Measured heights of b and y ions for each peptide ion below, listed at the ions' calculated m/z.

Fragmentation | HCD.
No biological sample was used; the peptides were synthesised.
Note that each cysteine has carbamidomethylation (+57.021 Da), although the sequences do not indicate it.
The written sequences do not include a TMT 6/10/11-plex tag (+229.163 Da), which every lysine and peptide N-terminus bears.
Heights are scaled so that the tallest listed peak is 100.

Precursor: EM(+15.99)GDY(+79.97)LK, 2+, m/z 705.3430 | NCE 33
• [359.213, 100] [b1]
• [376.276, 71] [y1]
• [489.360, 17] [y2]
• [506.248, 38] [b2]
• [526.240, 10] [y6 2+]
• [678.297, 72] [b4]
• [732.389, 94] [y3]
• [847.416, 14] [y4]
• [904.438, 61] [y5]
• [921.326, 9] [b5]
• [1034.410, 18] [b6]
• [1051.473, 23] [y6]

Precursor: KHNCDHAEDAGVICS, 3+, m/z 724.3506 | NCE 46
• [106.050, 4] [y1]
• [266.081, 21] [y2]
• [294.218, 2] [b1 2+]
• [362.747, 3] [b2 2+]
• [419.769, 8] [b3 2+]
• [499.784, 6] [b4 2+]
• [557.297, 100] [b5 2+]
• [587.428, 10] [b1]
• [625.827, 29] [b6 2+]
• [661.345, 9] [b7 2+]
• [724.487, 3] [b2]
• [725.867, 6] [b8 2+]
• [783.380, 16] [b9 2+]
• [818.899, 2] [b10 2+]
• [838.530, 2] [b3]
• [847.409, 3] [b11 2+]
• [1113.588, 6] [b5]

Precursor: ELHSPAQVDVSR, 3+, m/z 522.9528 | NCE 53
• [175.119, 21] [y1]
• [262.151, 6] [y2]
• [305.182, 7] [b3 2+]
• [348.698, 5] [b4 2+]
• [359.213, 100] [b1]
• [361.219, 24] [y3]
• [397.224, 2] [b5 2+]
• [472.297, 51] [b2]
• [476.246, 6] [y4]
• [575.315, 4] [y5]
• [609.356, 5] [b3]
• [696.388, 2] [b4]
• [703.373, 2] [y6]
• [774.410, 5] [y7]
• [871.463, 2] [y8]

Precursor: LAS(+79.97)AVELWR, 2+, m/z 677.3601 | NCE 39
• [175.119, 100] [y1]
• [343.254, 59] [b1]
• [361.198, 17] [y2]
• [414.291, 31] [b2]
• [474.282, 49] [y3]
• [603.325, 15] [y4]
• [702.393, 8] [y5]
• [751.395, 6] [b5]
• [773.430, 22] [y6]
• [880.438, 8] [b6]
• [993.522, 3] [b7]

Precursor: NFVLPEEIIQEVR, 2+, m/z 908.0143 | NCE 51
• [175.119, 32] [y1]
• [274.187, 20] [y2]
• [344.213, 100] [b1]
• [403.230, 2] [y3]
• [491.282, 54] [b2]
• [531.289, 2] [y4]
• [590.350, 28] [b3]
• [644.373, 1] [y5]
• [703.434, 13] [b4]
• [757.457, 1] [y6]
• [929.529, 1] [b6]

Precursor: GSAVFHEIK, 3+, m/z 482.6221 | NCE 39
• [287.192, 2] [b1]
• [374.224, 10] [b2]
• [376.276, 53] [y1]
• [378.234, 21] [y4 2+]
• [414.732, 16] [b6 2+]
• [445.261, 65] [b3]
• [479.253, 10] [b7 2+]
• [489.360, 69] [y2]
• [544.329, 100] [b4]
• [618.402, 61] [y3]
• [691.398, 80] [b5]
• [755.461, 12] [y4]
• [902.530, 4] [y5]